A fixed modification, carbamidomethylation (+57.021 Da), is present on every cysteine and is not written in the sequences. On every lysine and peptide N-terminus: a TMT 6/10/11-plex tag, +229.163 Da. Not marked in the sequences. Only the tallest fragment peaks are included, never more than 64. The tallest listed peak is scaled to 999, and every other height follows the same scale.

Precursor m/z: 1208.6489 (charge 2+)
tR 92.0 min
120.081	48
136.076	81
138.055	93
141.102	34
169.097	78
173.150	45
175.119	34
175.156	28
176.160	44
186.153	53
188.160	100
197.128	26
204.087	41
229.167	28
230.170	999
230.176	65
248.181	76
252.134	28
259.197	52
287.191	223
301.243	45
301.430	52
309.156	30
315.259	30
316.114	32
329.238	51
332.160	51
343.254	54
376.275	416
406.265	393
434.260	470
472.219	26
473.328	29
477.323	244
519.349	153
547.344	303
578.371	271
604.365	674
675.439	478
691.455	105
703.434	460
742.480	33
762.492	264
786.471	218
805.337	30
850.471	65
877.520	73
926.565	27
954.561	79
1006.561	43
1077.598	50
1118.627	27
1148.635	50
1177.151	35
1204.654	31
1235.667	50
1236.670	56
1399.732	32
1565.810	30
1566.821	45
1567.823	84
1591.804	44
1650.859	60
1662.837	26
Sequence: GFLGVM(ox)PAYSAAEDALTTK
Probability correct: 99%
Elemental formula: C103[13C]8H176N22[15N]2O33S; Monoisotopic mass: 2415.2761 Da; Precursor error: +2.9 ppm; Matched intensity: 83%; Organism: Mus musculus; Stretches of unproven order: P7-Y9
Annotated peaks: 120.081 -> imm. F, 136.076 -> imm. Y, 141.102 -> int. PA-CO, 169.097 -> int. PA, 230.170 -> intact tag, 259.197 -> a1, 287.191 -> b1, 316.114 -> int. AED, 332.160 -> int. PAY, 376.275 -> y1, 406.265 -> a2, 434.260 -> b2, 477.323 -> y2, 519.349 -> a3, 547.344 -> b3, 578.371 -> y3, 604.365 -> b4, 675.439 -> a5, 691.455 -> y4, 703.434 -> b5, 762.492 -> y5, 786.471 -> b6-CH4SO, 850.471 -> b6, 877.520 -> y6, 954.561 -> b8-CH4SO, 1006.561 -> y7, 1077.598 -> y8, 1148.635 -> y9, 1204.654 -> b10-CH4SO, 1235.667 -> y10, 1236.670 -> y10 13C, 1566.821 -> y13, 1567.823 -> y13 13C

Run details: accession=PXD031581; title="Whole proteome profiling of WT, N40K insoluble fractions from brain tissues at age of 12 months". Origin (species): Mus musculus. Sample conditions: run type: fraction series; material: hippocampus; time: 12 months of age; extract: RIPA-insoluble fraction (8 M urea, 2% SDS); tmt mix: wild type and N40K transgenic; fraction: 28. The digestion used trypsin. Note that the data were acquired on Q Exactive HF with HCD fragmentation.